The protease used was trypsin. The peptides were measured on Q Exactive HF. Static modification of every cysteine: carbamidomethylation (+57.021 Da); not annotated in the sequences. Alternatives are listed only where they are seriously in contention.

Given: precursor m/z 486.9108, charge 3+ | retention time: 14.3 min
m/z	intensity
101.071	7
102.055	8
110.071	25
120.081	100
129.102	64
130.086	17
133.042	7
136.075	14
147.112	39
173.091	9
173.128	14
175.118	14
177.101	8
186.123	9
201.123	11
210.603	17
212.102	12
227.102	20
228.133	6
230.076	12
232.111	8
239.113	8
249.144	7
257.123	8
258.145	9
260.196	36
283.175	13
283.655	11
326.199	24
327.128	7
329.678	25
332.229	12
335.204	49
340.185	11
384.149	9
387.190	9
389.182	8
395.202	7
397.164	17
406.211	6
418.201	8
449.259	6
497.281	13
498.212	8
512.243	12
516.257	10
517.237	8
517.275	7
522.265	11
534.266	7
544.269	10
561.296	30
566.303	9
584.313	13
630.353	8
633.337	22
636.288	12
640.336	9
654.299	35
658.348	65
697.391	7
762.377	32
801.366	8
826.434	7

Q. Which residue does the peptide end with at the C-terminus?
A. Lysine, K.

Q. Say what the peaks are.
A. 110.071 (imm(H)), 120.081 (imm(F)), 129.102 (y(1)-H2O), 130.086 (y(1)-NH3), 133.042 (a(1)), 147.112 (y(1)), 173.128 (internal TV-CO), 186.123 (internal GK), 201.123 (internal TV), 212.102 (internal PN), 230.076 (internal ND), 232.111 (a(2)), 239.113 (internal HT), 258.145 (internal TVG), 327.128 (internal PND), 329.678 (y(6)++), 332.229 (y(3)), 384.149 (internal PNDG), 395.202 (internal HTVG), 397.164 (b(3)), 498.212 (b(4)), 512.243 (internal PNDGK), 544.269 (y(5)-NH3), 561.296 (y(5)), 636.288 (b(6)-H2O), 640.336 (y(6)-H2O), 654.299 (b(6)), 658.348 (y(6)), 801.366 (b(7))

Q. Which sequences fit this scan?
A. CVHTVGFPNDGKK
Match probability: 99%
Likely also present: RKPDSIEVQQMK [z=3] - 406.211 (y(3)), 497.281 (b(4)), 534.266 (y(4)), 584.313 (b(5)), 633.337 (y(5)), 697.391 (b(6)), 762.377 (y(6)), 826.434 (b(7))